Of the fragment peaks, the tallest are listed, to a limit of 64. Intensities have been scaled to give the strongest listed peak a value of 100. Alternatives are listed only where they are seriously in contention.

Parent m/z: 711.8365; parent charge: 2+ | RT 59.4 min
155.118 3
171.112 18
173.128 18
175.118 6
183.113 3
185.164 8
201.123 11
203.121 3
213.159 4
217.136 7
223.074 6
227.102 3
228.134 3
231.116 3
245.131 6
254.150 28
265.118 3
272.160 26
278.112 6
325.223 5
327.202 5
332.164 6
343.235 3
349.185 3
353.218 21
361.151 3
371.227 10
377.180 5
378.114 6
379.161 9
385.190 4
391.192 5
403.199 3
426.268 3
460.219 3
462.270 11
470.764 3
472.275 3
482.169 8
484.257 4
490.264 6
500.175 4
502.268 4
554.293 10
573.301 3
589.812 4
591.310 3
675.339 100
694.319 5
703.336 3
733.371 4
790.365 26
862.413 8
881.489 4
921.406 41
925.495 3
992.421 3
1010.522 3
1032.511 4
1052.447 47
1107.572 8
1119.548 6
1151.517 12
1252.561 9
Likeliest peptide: AVTVMMDPSSTQR, firm
PTMs: none; Formula: C57H99N17O21S2; Calculated mass: 1421.6643 Da; Mass error: -4.1 ppm; Bond coverage: 7 of 12; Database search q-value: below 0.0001; Stretches of unproven order: A1-V2, P8-Q12
Peak labels:
m/z 171.112: b2
m/z 173.128: int. VT-CO
m/z 175.118: y1
m/z 183.113: int. VT-H2O
m/z 201.123: int. VT
m/z 203.121: int. VM-CO
m/z 231.116: int. VM
m/z 254.150: b3-H2O
m/z 272.160: b3
m/z 332.164: int. TVM
m/z 343.235: a4
m/z 353.218: b4-H2O
m/z 371.227: b4
m/z 378.114: int. MMD
m/z 484.257: b5-H2O
m/z 502.268: b5
m/z 675.339: y6
m/z 790.365: y7
m/z 921.406: y8
m/z 1052.447: y9
m/z 1151.517: y10
m/z 1252.561: y11

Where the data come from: Organism of origin: Cricetulus griseus. The sample: strain: CHO-K1 (monoclonal antibody producing); material: cells; medium: SFM-II; treatment: 37 °C (no shift). Peptides were produced with trypsin as the protease. Instrument used: Orbitrap Eclipse. Fragmentation used: HCD.